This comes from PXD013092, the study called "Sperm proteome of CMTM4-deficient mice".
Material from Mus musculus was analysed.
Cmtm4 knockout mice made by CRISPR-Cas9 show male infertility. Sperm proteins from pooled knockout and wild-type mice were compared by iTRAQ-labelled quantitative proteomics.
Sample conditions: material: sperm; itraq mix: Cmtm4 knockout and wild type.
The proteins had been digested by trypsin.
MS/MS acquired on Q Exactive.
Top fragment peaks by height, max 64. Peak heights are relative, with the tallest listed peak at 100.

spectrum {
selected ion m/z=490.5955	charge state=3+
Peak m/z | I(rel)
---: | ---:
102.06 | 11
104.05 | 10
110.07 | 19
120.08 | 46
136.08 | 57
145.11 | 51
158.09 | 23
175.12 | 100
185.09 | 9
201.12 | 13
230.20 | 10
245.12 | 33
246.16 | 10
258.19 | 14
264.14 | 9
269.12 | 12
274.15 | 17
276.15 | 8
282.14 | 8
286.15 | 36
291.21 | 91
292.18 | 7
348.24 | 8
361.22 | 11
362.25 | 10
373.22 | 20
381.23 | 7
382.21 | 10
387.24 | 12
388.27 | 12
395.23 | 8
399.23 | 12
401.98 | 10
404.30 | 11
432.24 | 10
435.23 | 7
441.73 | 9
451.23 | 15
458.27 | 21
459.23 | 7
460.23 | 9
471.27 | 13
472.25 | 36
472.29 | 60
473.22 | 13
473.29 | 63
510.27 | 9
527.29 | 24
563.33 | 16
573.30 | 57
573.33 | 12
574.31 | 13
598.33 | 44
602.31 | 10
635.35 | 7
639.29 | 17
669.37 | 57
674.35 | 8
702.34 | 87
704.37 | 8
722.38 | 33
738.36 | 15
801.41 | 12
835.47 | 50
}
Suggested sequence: [iTRAQ4plex]-LEADEVAAQLE[Dehydrated]R
Reliability: probable
Modifications: an iTRAQ 4-plex tag on the N-terminus and dehydration on E11
Formula: C60[13C]3H104N17[15N]O22
Monoisotopic mass: 1468.7644 Da
Error: +0.2 ppm
Bonds covered: 11 of 11
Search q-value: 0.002
Source protein: Outer dense fiber protein 2 (Odf2, A3KGV1)
Protein positions: 555-566
Neutral mass: 1468.765 Da
Assignments: 175.12 y1, 286.15 y2, 399.23 y3, 527.29 y4, 598.33 y5, 669.37 y6, 258.19 b1, 387.24 b2, 458.27 b3, 573.30 b4, 702.34 b5, 801.41 b6, 158.09 y1-NH3, 269.12 y2-NH3, 381.23 y3-H2O, 382.21 y3-NH3, 510.27 y4-NH3, 230.20 a1, 674.35 a5, 102.06 E immonium, 145.11 tag ion